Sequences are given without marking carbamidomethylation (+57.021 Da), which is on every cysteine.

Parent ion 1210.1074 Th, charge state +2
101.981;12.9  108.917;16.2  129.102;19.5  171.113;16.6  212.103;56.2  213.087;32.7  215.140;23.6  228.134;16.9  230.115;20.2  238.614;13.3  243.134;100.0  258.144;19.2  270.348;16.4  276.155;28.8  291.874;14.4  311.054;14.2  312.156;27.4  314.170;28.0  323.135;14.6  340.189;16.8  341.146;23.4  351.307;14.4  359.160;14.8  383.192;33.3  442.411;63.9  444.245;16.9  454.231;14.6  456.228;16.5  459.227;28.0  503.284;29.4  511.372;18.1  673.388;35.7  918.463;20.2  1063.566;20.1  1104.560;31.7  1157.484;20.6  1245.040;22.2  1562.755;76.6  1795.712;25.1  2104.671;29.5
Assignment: LEASAVGGTAPDVFWMNGLNIEK (0.90)
Chemical formula: C108H167N27O34S | Error: +4.7 ppm | Matched intensity: 62% | Protein: ABC transporter, solute-binding protein (FUT82_11165, A0A0B7GQD9) | Location: 100-122 | Residues whose order the peaks leave open: L1-E2, S4-A10, P11-F14, M16-N17, G18-L19, N20-I21, E22-K23
Peak annotations: 276.155 [y2], 503.284 [y4], 673.388 [y6], 918.463 [y8], 1104.560 [y9], 1562.755 [y13], 243.134 [b2], 314.170 [b3], 129.102 [y1-H2O], 258.144 [y2-H2O], 383.192 [b4-H2O], 454.231 [b5-H2O], 215.140 [a2], 171.113 [int AV], 212.103 [int ASA-H2O], 213.087 [int PD], 228.134 [int LN], 230.115 [int ASA], 312.156 [int PDV], 459.227 [int PDVF]

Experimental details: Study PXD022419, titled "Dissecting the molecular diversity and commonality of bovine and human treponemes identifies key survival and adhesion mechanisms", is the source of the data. Conditions of this sample: material: cell pellet. Digest: trypsin. The peptides were measured on Q Exactive.